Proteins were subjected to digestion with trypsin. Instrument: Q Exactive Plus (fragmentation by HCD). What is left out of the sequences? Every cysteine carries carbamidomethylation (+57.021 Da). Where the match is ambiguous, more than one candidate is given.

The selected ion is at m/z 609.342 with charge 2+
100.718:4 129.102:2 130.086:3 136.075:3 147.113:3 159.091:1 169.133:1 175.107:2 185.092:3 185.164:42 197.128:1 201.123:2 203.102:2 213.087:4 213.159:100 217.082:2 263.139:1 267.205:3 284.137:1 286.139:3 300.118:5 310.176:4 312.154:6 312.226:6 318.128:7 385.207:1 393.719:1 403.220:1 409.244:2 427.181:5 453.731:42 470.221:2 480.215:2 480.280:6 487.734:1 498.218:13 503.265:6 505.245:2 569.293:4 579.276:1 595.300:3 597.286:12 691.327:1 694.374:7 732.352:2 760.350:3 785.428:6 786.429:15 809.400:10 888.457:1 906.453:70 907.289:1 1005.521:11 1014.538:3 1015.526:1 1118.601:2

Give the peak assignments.
y1+ +K = 147.113; y2+ +Y = 310.176; y3+ +V = 409.244; y4+ +A = 480.280; y6+ +VD = 694.374; y7+ +D = 809.400; y8+ +P = 906.453; y8++ = 453.731; y9+ +V = 1005.521; y9++ = 503.265; y10+ +L = 1118.601; b2+ +VL = 213.159; b3+ +V = 312.226; y1-H2O+ = 129.102; y1-NH3+ = 130.086; a2+ = 185.164; VP-CO internal = 169.133; PD-CO internal = 185.092; VP internal = 197.128; PD internal = 213.087; VY internal = 263.139; VDA internal = 286.139; VPD internal = 312.154; VDAV internal = 385.207; PDVD internal = 427.181; PDVDA internal = 498.218; PDVDAV internal = 597.286; imm. Y = 136.075

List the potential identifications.
1. VLVPDVDAVYK 99%